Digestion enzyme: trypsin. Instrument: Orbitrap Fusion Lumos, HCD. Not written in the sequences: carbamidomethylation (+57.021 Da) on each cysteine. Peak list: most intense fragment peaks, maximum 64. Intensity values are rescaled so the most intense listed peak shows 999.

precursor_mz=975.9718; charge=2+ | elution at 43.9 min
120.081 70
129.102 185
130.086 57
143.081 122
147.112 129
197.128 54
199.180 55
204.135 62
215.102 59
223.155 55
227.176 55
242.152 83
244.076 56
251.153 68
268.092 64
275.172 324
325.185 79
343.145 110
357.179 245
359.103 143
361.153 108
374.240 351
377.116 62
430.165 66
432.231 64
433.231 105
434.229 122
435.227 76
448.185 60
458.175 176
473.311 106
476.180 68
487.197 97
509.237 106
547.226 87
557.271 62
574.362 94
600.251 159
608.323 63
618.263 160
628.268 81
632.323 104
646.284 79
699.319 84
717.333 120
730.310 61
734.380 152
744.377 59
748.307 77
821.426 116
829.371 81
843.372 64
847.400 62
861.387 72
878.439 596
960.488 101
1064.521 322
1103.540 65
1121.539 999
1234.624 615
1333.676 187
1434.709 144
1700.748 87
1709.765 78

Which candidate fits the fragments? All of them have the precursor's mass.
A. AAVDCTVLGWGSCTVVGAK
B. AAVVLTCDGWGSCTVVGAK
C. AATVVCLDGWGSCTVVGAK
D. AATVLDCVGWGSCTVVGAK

A, which is AAVDCTVLGWGSCTVVGAK. Matched b and y ions by option: 18 for A, 13 for B, 11 for C and 11 for D.

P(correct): 99%
Fragment annotation:
* 1121.539 = y11
* 1234.624 = y12
* 878.439 = y9
* 374.240 = y4
* 275.172 = y3
* 1064.521 = y10
* 357.179 = b4
* 1333.676 = y13
* 129.102 = y1-H2O
* 618.263 = b6
* 600.251 = b6-H2O
* 734.380 = y7
* 359.103 = internal DCT-H2O
* 147.112 = y1
* 143.081 = b2
* 717.333 = b7
* 821.426 = y8
* 343.145 = internal CTV-H2O
* 361.153 = internal CTV
* 473.311 = y5
* 574.362 = y6
* 699.319 = b7-H2O
* 242.152 = b3
* 1709.765 = y16
* 476.180 = internal VDCT
* 1103.540 = y11-H2O
* 377.116 = internal DCT
* 448.185 = internal SCTV
* 215.102 = internal VD
* 130.086 = y1-NH3